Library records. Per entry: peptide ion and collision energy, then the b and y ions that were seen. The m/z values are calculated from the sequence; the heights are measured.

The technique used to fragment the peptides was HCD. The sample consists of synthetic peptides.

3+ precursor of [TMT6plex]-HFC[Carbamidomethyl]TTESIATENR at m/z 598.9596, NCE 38
175.119 : 16 (y1)
184.118 : 2 (b1 2+)
257.652 : 9 (b2 2+)
289.162 : 34 (y2)
337.668 : 32 (b3 2+)
367.229 : 82 (b1)
388.192 : 11 (b4 2+)
418.204 : 11 (y3)
438.715 : 4 (b5 2+)
503.237 : 8 (b6 2+)
514.298 : 56 (b2)
519.252 : 41 (y4)
546.753 : 4 (b7 2+)
590.289 : 100 (y5)
674.328 : 25 (b3)
703.373 : 26 (y6)
775.376 : 13 (b4)
790.405 : 55 (y7)
876.424 : 8 (b5)
919.448 : 24 (y8)
1005.466 : 8 (b6)
1020.496 : 13 (y9)
1092.498 : 5 (b7)
1121.543 : 5 (y10)

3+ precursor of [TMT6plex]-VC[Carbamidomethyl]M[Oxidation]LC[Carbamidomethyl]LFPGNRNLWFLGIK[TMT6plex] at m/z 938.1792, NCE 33
329.239 : 44 (b1)
376.276 : 100 (y1)
489.269 : 19 (b2)
489.360 : 19 (y2)
546.381 : 56 (y3)
636.305 : 6 (b3)
659.465 : 31 (y4)
749.389 : 6 (b4)
806.534 : 31 (y5)
822.483 : 31 (y12 2+)
896.017 : 19 (y13 2+)
909.419 : 6 (b5)
952.559 : 12 (y14 2+)
992.613 : 25 (y6)
1022.503 : 12 (b6)
1032.574 : 19 (y15 2+)
1089.116 : 12 (y16 2+)
1169.572 : 12 (b7)
1219.740 : 19 (y8)
1643.958 : 12 (y12)

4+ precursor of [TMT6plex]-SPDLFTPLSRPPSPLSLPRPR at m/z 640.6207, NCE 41
175.119 : 12 (y1)
263.166 : 7 (y4 2+)
272.172 : 13 (y2)
317.202 : 25 (b1)
319.708 : 3 (y5 2+)
363.224 : 1 (y6 2+)
406.244 : 1 (y11 3+)
458.277 : 3 (y12 3+)
468.293 : 9 (y8 2+)
511.809 : 4 (y9 2+)
524.983 : 1 (y14 3+)
525.326 : 20 (y4)
529.282 : 100 (b3)
557.334 : 16 (y15 3+)
560.335 : 12 (y10 2+)
591.016 : 4 (y16 3+)
608.862 : 25 (y11 2+)
640.039 : 4 (y17 3+)
642.366 : 80 (b4)
672.380 : 6 (b10 2+)
677.734 : 3 (y18 3+)
725.442 : 10 (y6)
730.428 : 5 (y13 2+)
748.427 : 5 (y20 3+)
763.437 : 2 (b19 3+)
769.432 : 2 (b12 2+)
786.970 : 5 (y14 2+)
789.434 : 29 (b5)
812.948 : 8 (b13 2+)
835.497 : 38 (y15 2+)
838.526 : 3 (y7)
886.021 : 13 (y16 2+)
890.482 : 11 (b6)
935.578 : 6 (y8)
959.555 : 8 (y17 2+)
961.533 : 3 (b16 2+)
1016.097 : 3 (y18 2+)
1022.611 : 4 (y9)
1073.610 : 5 (y19 2+)
1119.663 : 2 (y10)
1216.716 : 8 (y11)

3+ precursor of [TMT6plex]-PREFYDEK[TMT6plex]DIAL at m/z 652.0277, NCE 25
132.102 : 10 (y1)
203.139 : 29 (y2)
242.166 : 3 (b2 2+)
306.687 : 10 (b3 2+)
316.223 : 3 (y3)
461.753 : 10 (b5 2+)
519.266 : 100 (b6 2+)
583.788 : 13 (b7 2+)
762.417 : 10 (b8 2+)
788.508 : 6 (y5)
819.930 : 16 (b9 2+)
876.472 : 29 (b10 2+)
911.991 : 13 (b11 2+)
917.551 : 29 (y6)

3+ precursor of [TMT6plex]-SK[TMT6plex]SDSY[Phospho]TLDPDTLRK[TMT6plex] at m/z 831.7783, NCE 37
373.758 : 19 (y4 2+)
376.276 : 7 (y1)
438.763 : 6 (b4 2+)
479.798 : 100 (y6 2+)
537.311 : 1 (y7 2+)
674.460 : 1 (b2)
746.509 : 2 (y4)
768.373 : 7 (b9 2+)
809.408 : 2 (y11 2+)
876.519 : 5 (b4)
958.588 : 8 (y6)
1535.740 : 10 (b9)

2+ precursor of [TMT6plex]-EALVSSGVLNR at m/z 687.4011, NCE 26
175.119 : 68 (y1)
289.162 : 10 (y2)
359.213 : 88 (b1)
402.246 : 9 (y3)
430.250 : 57 (b2)
543.334 : 71 (b3)
558.336 : 16 (y5)
642.402 : 71 (b4)
645.368 : 26 (y6)
729.434 : 20 (b5)
732.400 : 87 (y7)
816.466 : 12 (b6)
831.468 : 88 (y8)
873.488 : 37 (b7)
944.552 : 61 (y9)
972.556 : 75 (b8)
1015.589 : 100 (y10)
1085.640 : 38 (b9)
1199.683 : 48 (b10)

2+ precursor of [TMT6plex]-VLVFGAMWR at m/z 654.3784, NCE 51
175.119 : 80 (y1)
329.239 : 96 (b1)
361.198 : 9 (y2)
442.323 : 100 (b2)
492.239 : 3 (y3)
541.391 : 69 (b3)
620.297 : 6 (y5)
688.460 : 21 (b4)
745.481 : 31 (b5)
767.366 : 4 (y6)
816.518 : 3 (b6)
866.434 : 2 (y7)

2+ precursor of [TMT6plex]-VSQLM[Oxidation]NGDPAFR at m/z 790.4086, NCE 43
175.119 : 25 (y1)
322.187 : 3 (y2)
329.239 : 16 (b1)
393.224 : 2 (y3)
416.271 : 12 (b2)
490.277 : 100 (y4)
544.329 : 19 (b3)
657.413 : 8 (b4)
776.369 : 1 (y7)

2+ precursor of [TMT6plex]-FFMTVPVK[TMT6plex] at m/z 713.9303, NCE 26
376.276 : 21 (y1)
377.239 : 26 (b1)
475.344 : 2 (y2)
524.307 : 20 (b2)
572.397 : 100 (y3)
655.348 : 20 (b3)
671.465 : 15 (y4)
756.395 : 22 (b4)
772.513 : 20 (y5)
855.464 : 59 (b5)
903.553 : 15 (y6)
1050.622 : 19 (y7)
1051.585 : 19 (b7)